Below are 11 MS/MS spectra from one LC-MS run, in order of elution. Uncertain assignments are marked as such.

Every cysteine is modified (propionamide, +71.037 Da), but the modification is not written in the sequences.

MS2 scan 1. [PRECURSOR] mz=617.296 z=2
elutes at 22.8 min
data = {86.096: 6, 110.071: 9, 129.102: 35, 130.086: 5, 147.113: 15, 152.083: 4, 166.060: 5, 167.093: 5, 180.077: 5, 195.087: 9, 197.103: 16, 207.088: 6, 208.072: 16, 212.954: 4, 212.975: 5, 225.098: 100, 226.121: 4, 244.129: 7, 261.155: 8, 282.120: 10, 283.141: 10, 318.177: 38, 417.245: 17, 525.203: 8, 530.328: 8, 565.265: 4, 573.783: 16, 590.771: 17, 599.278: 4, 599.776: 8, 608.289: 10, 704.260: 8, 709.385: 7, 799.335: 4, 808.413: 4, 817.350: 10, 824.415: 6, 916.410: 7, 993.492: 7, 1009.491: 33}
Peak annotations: none
Rank 1: unknown

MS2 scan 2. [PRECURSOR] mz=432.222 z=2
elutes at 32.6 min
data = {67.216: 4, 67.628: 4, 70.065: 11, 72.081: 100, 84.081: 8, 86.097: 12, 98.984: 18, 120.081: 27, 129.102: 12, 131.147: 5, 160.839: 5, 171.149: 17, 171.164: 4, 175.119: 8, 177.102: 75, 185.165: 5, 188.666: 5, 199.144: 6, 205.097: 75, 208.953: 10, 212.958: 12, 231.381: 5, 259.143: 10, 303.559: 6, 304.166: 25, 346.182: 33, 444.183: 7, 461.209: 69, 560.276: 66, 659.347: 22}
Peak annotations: [(72.081, "immonium V"), (120.081, "immonium F"), (171.149, "internal-VV-CO"), (175.119, "y1+"), (177.102, "a2+"), (199.144, "internal-VV"), (205.097, "b2+"), (304.166, "b3+"), (346.182, "y3+"), (444.183, "y4-NH3+"), (461.209, "y4+"), (560.276, "y5+"), (659.347, "y6+")]
Rank 1: GFVVN[+0.9840]GNR
Reliability: 98%
Explained intensity: 79%
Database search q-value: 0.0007
Protein's organism: Bos taurus

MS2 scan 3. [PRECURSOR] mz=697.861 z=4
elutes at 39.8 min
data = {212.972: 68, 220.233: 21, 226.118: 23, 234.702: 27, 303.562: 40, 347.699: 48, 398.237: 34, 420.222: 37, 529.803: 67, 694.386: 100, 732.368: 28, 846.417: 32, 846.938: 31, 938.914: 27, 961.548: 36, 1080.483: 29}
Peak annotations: [(226.118, "internal-QP"), (347.699, "y7++"), (398.237, "y4+"), (420.222, "internal-QPPP"), (529.803, "y11++"), (694.386, "y7+"), (961.548, "y10+")]
Rank 1: GATQQQQQQPPPQPGASPPAVPQAPGPK via the M+1 peak
Reliability: 60%

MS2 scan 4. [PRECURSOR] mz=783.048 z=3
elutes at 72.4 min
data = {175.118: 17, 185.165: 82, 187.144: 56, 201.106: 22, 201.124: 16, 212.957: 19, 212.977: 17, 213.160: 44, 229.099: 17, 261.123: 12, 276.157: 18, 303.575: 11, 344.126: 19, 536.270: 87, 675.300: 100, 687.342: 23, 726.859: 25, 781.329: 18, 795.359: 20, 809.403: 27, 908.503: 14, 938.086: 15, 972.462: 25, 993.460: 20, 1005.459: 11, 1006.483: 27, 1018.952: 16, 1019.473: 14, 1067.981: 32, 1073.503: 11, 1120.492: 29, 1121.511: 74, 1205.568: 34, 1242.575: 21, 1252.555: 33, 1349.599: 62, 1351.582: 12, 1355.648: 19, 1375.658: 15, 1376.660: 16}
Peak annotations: [(185.165, "a2+"), (213.160, "b2+"), (276.157, "y2+"), (536.270, "y4+"), (809.403, "y7+"), (972.462, "y8+"), (1067.981, "y19++"), (1205.568, "b11+"), (1375.658, "b13+"), (1376.660, "y12+")]
Rank 1: LVVDLTNTDPDVAYSSVPYEK and a sodium ion in place of a proton (+21.982 Da), position not fixed by the fragments
Reliability: 40%

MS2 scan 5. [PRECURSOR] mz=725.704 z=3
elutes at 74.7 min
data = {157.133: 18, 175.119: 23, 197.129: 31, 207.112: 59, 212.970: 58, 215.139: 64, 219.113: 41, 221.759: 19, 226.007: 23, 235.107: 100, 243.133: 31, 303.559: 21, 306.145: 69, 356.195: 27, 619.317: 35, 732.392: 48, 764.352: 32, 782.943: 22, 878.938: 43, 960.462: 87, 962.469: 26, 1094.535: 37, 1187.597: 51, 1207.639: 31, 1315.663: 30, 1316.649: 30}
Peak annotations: [(175.119, "y1+"), (197.129, "internal-PV"), (207.112, "a2+"), (235.107, "b2+"), (306.145, "b3+"), (356.195, "internal-QGGL"), (764.352, "y5+"), (878.938, "y16++"), (960.462, "y7+"), (1187.597, "y10+"), (1315.663, "y11+")]
Rank 1: AYAISGPTVQGGLPVFHW[+31.9898]SR
Reliability: 35%

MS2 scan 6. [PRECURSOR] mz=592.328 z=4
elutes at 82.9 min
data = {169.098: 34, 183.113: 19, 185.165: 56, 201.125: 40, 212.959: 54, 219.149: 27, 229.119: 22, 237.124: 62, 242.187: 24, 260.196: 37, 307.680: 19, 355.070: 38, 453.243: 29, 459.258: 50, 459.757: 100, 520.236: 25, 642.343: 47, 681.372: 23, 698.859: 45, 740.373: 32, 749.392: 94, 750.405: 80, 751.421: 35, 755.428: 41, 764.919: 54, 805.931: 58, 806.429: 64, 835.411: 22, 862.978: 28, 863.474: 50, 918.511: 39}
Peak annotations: [(201.125, "a2+"), (229.119, "b2+"), (242.187, "y2-H2O+"), (260.196, "y2+"), (642.343, "b6+"), (698.859, "y13++"), (740.373, "y14-H2O++"), (749.392, "y14++"), (755.428, "b7+"), (805.931, "y15++"), (806.429, "b16++")]
Rank 1: VEKDGLILTSRGPGTSFEFALK via the M+1 peak
Reliability: 90%
Explained intensity: 37%
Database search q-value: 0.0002
Protein's organism: Bos taurus

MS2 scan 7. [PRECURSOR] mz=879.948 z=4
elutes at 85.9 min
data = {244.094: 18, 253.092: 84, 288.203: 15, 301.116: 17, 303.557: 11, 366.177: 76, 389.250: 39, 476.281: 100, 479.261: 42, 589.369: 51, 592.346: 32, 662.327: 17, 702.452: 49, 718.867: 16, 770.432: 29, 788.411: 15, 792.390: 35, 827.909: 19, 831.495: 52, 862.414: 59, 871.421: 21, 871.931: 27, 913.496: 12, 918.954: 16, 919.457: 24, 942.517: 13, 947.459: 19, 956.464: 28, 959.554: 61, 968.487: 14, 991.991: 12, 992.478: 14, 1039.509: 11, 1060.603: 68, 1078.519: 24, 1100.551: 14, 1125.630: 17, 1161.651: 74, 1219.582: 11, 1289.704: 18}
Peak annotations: [(244.094, "internal-AGD"), (253.092, "b2+"), (288.203, "y2+"), (301.116, "internal-NDA"), (366.177, "b3+"), (389.250, "y3+"), (476.281, "y4+"), (479.261, "b4+"), (589.369, "y5+"), (592.346, "b5+"), (662.327, "b11++"), (702.452, "y6+"), (718.867, "b12++"), (792.390, "b13++"), (827.909, "b14++"), (831.495, "y7+"), (862.414, "b15-H2O++"), (871.421, "b15++"), (918.954, "b16-H2O++"), (919.457, "b16-NH3++"), (942.517, "y8-NH3+"), (947.459, "b17-H2O++"), (956.464, "b17++"), (959.554, "y8+"), (968.487, "b8+"), (991.991, "b18++"), (1039.509, "b9+"), (1060.603, "y9+"), (1161.651, "y10+"), (1219.582, "b23-NH3++"), (1289.704, "y11+")]
Rank 1: DHILLFNDAHFLM[+15.9949]ASLGAGDAQTTQELLSTLR via the M+2 peak
Reliability: 99%
Explained intensity: 87%
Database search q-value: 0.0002

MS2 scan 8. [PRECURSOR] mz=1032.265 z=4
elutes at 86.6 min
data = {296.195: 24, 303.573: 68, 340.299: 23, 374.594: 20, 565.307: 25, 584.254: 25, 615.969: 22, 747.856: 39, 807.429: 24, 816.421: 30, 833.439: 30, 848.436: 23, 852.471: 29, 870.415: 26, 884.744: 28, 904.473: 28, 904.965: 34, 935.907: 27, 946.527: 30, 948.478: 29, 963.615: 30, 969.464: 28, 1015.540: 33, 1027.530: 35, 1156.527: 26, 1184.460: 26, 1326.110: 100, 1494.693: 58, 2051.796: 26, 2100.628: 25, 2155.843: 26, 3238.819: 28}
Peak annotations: [(584.254, "internal-PEIED"), (747.856, "y12++"), (816.421, "b7-NH3+"), (833.439, "b7+"), (870.415, "y7+"), (904.473, "y15++"), (946.527, "b8+"), (969.464, "y8-CH4SO+"), (1015.540, "b9-H2O+"), (1027.530, "precursor-H2O++++"), (1156.527, "y19++"), (1326.110, "y22++"), (1494.693, "y12+")]
Rank 1: TLYDIQVLSLSQLPEIEDMEISLPNIHYFNIDM[+15.9949]SK via the M+1 peak
Reliability: 55%
Also possible: TLYDIQVLSLSQ[+0.9840]LPEIEDMEISLPNIHYFNIDM[+15.9949]SK, 5%

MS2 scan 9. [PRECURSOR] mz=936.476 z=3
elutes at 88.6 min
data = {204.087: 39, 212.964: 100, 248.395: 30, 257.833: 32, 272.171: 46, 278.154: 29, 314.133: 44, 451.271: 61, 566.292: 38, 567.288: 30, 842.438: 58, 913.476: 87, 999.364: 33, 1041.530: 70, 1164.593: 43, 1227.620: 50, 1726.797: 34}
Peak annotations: [(451.271, "y3+"), (566.292, "y4+"), (842.438, "y6+"), (913.476, "y7+"), (1041.530, "y8+"), (1227.620, "y9+")]
Rank 1: ALSAGFIQATDYVEIWQAYLDYLR via the M+1 peak
Reliability: 90%
Explained intensity: 44%
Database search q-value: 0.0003
Protein's organism: Bos taurus

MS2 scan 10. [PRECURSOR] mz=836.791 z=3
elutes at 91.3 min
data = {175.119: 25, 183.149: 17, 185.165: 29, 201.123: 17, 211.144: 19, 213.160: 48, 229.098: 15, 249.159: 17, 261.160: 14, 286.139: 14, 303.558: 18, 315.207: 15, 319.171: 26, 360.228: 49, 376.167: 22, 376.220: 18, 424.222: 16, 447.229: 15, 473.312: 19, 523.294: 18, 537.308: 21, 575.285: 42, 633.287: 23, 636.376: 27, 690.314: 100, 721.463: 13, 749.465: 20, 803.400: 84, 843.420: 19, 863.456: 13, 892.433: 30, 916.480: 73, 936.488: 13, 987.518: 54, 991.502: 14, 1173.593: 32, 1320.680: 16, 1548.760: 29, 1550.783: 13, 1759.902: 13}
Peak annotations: [(175.119, "y1+"), (183.149, "internal-IP-CO"), (185.165, "a2+"), (211.144, "internal-IP"), (213.160, "b2+"), (229.098, "internal-PM"), (261.160, "internal-LF"), (319.171, "y3+"), (360.228, "b3+"), (376.167, "internal-PMF"), (424.222, "internal-FLY"), (447.229, "y4+"), (473.312, "b4+"), (537.308, "internal-LFLY"), (575.285, "y5+"), (633.287, "internal-PMFWA"), (636.376, "b5+"), (690.314, "y6+"), (721.463, "a6+"), (749.465, "b6+"), (803.400, "y7+"), (916.480, "y8+"), (936.488, "y16++"), (987.518, "y9+"), (1173.593, "y10+"), (1320.680, "y11+"), (1548.760, "y13+")]
Rank 1: VLFLYIPLPMFWALLDQQGSR via the M+1 peak
Reliability: 99%
Explained intensity: 80%
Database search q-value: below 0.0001
Protein's organism: Bos taurus

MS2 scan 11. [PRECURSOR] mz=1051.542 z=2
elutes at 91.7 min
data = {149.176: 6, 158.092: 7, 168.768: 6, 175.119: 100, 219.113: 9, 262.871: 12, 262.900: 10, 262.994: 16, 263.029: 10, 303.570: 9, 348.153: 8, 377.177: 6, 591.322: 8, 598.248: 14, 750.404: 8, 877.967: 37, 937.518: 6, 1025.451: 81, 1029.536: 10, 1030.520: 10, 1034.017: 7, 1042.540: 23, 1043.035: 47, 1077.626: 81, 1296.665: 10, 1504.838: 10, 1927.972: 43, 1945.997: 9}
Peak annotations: [(158.092, "y1-NH3+"), (175.119, "y1+"), (219.113, "b2+"), (348.153, "b3+"), (377.177, "y3+"), (598.248, "b5+"), (750.404, "y6+"), (877.967, "y15++"), (1025.451, "b9+"), (1042.540, "precursor-H2O++"), (1043.035, "precursor-NH3++"), (1077.626, "y9+"), (1504.838, "y13+"), (1927.972, "b17+")]
Rank 1: FAEVENVVDTILFLLSDR plus a sodium ion in place of a proton (+21.982 Da), site not determined
Reliability: 40%

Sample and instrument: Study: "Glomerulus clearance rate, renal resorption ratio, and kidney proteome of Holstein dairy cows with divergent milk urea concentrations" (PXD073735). Organism(s): Bos taurus. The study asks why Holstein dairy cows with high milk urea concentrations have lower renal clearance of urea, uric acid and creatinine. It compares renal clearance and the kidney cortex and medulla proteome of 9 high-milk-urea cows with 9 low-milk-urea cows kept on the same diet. Experimental condition: strain: German Holstein; material: kidney cortex and medulla; medium: total mixed ration, 15% crude protein. Peptides were produced with trypsin as the protease. Data acquired on Q Exactive HF.